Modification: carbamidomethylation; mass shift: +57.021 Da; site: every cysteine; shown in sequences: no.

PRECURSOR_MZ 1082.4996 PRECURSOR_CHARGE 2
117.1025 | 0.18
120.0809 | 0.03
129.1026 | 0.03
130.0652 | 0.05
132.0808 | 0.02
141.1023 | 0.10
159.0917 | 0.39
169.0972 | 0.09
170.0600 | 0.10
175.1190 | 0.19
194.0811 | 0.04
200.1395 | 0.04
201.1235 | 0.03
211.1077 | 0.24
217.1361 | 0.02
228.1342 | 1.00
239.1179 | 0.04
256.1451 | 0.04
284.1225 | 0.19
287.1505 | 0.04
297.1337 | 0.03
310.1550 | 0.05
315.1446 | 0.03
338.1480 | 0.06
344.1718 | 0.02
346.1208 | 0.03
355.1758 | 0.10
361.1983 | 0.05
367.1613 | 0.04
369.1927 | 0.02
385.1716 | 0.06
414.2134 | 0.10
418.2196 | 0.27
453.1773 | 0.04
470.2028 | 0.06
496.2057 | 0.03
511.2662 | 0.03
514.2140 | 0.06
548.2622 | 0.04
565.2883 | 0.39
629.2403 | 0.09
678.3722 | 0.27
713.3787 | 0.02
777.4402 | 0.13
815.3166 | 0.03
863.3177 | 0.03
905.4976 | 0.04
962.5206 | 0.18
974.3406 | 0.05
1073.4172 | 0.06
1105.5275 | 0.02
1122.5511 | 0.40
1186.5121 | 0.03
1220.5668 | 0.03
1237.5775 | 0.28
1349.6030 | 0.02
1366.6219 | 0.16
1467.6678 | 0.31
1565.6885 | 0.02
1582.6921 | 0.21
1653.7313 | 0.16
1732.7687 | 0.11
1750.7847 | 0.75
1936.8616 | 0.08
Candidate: VQWPADTEDCGQVIFGWR
Certainty: confident
Chemical formula: C97H138N26O29S; Monoisotopic mass: 2162.9844 Da; Backbone bonds with an ion: 16 of 17; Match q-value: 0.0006; Measured neutral mass: 2162.985 Da; Order not shown by the fragments: V1-Q2
Peak identities: y1 (175.1190) | y2 (361.1983) | y3 (418.2196) | y4 (565.2883) | y5 (678.3722) | y6 (777.4402) | y7 (905.4976) | y8 (962.5206) | y9 (1122.5511) | y10 (1237.5775) | y11 (1366.6219) | y12 (1467.6678) | y13 (1582.6921) | y14 (1653.7313) | y15 (1750.7847) | y16 (1936.8616) | b2 (228.1342) | b3 (414.2134) | b4 (511.2662) | y2-NH3 (344.1718) | y4-NH3 (548.2622) | y9-NH3 (1105.5275) | y11-NH3 (1349.6030) | y15-H2O (1732.7687) | b2-NH3 (211.1077) | a2 (200.1395) | int(PA-CO) (141.1023) | int(PA) (169.0972) | int(PAD) (284.1225) | int(QW-CO) (287.1505) | int(QW) (315.1446) | int(CGQ) (346.1208) | int(WPA) (355.1758) | int(PADT) (385.1716) | int(WPAD) (470.2028) | int(PADTE) (514.2140) | int(PADTED) (629.2403) | imm F (120.0809) | imm W (159.0917)

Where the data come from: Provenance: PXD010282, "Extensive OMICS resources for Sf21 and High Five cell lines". Organisms in this study: Spodoptera frugiperda and Trichoplusia ni. Experimental condition: strain: Sf21; material: cells; extract: tryptic peptides, high pH reversed-phase prefractionated; method: MaxQuant Andromeda peak list, HCD FTMS. Digested with trypsin. The peak lists were processed by MaxQuant, which moves fragments of known charge to their 1+ m/z.